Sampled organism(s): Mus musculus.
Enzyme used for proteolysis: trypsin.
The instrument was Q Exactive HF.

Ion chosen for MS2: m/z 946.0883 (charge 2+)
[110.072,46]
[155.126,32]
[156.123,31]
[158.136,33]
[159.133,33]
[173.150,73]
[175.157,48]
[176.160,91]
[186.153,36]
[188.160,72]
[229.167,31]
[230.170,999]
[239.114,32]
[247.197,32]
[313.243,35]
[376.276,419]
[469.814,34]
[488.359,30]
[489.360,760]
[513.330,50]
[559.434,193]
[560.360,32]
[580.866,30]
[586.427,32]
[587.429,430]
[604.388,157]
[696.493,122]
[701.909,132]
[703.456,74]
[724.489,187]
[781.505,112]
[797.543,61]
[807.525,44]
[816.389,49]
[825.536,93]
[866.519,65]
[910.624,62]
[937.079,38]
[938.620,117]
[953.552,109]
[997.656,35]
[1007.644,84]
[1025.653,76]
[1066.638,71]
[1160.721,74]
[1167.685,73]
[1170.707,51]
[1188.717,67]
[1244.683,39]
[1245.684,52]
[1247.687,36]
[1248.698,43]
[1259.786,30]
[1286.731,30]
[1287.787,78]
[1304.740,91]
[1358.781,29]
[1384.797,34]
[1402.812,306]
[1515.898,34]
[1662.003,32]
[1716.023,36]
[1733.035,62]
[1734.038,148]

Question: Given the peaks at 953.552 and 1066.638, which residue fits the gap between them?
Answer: That is a gap of 113.086, so it matches leucine or isoleucine (L/I) (residue mass 113.084).

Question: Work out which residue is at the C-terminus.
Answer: Lysine (K)

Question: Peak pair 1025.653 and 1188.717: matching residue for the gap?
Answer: Observed 163.064, residue mass 163.063, matched to tyrosine (Y).

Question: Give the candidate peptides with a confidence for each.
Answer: [TMT6plex]-K[TMT6plex]HTLSYVDIK[TMT6plex]
Confidence in the match: high, 99%

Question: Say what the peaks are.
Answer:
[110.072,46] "Imm-H"
[155.126,32] "?"
[156.123,31] "?"
[158.136,33] "?"
[159.133,33] "?"
[173.150,73] "?"
[175.157,48] "?"
[176.160,91] "?"
[186.153,36] "?"
[188.160,72] "?"
[229.167,31] "?"
[230.170,999] "whole tag"
[239.114,32] "internal HT"
[247.197,32] "?"
[313.243,35] "?"
[376.276,419] "y_1"
[469.814,34] "?"
[488.359,30] "?"
[489.360,760] "y_2"
[513.330,50] "b_5++"
[559.434,193] "a_1"
[560.360,32] "?"
[580.866,30] "?"
[586.427,32] "?"
[587.429,430] "b_1"
[604.388,157] "y_3"
[696.493,122] "a_2"
[701.909,132] "b_8++"
[703.456,74] "y_4"
[724.489,187] "b_2"
[781.505,112] "?"
[797.543,61] "a_3"
[807.525,44] "b_3-H2O"
[816.389,49] "?"
[825.536,93] "b_3"
[866.519,65] "y_5"
[910.624,62] "a_4"
[937.079,38] "precursor-H2O++"
[938.620,117] "b_4"
[953.552,109] "y_6"
[997.656,35] "a_5"
[1007.644,84] "b_5-H2O"
[1025.653,76] "b_5"
[1066.638,71] "y_7"
[1160.721,74] "a_6"
[1167.685,73] "y_8"
[1170.707,51] "b_6-H2O"
[1188.717,67] "b_6"
[1244.683,39] "?"
[1245.684,52] "?"
[1247.687,36] "?"
[1248.698,43] "?"
[1259.786,30] "a_7"
[1286.731,30] "y_9-H2O"
[1287.787,78] "b_7"
[1304.740,91] "y_9"
[1358.781,29] "?"
[1384.797,34] "b_8-H2O"
[1402.812,306] "b_8"
[1515.898,34] "b_9"
[1662.003,32] "?"
[1716.023,36] "?"
[1733.035,62] "?"
[1734.038,148] "?"

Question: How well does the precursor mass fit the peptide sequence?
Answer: theoretical_mz=946.0846; error=+3.9 ppm.

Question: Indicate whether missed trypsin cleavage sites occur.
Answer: Yes: after K1 (1 in all).